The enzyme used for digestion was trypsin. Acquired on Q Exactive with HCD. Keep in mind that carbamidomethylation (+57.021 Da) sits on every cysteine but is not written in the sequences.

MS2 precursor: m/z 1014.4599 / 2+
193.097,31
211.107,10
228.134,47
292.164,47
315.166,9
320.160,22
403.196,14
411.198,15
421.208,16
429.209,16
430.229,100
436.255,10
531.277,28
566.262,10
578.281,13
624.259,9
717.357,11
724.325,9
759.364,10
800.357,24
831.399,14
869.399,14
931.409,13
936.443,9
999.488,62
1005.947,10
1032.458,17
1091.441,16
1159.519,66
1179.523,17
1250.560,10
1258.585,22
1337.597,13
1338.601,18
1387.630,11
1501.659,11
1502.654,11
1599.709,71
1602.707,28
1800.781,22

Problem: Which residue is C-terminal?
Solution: K = lysine.

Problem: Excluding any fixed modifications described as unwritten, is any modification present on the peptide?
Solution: No.

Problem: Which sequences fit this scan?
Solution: VQSNPDEVCPANWTPGEK - 99%

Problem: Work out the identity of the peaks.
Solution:
| m/z | ion |
|---|---|
| 211.107 | b2-NH3 |
| 228.134 | b2 |
| 315.166 | b3 |
| 411.198 | b4-H2O |
| 429.209 | b4 |
| 430.229 | y4 |
| 531.277 | y5 |
| 624.259 | b6-NH3 |
| 717.357 | y6 |
| 800.357 | y14 2+ |
| 831.399 | y7 |
| 869.399 | b8 |
| 999.488 | y9 |
| 1005.947 | p-NH3 2+ |
| 1159.519 | y10 |
| 1258.585 | y11 |
| 1387.630 | y12 |
| 1502.654 | y13 |
| 1599.709 | y14 |
| 1800.781 | y16 |

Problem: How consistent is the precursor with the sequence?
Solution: By calculation the m/z is 1014.4600, which means an error of -0.1 ppm.

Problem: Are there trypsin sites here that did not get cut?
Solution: None present.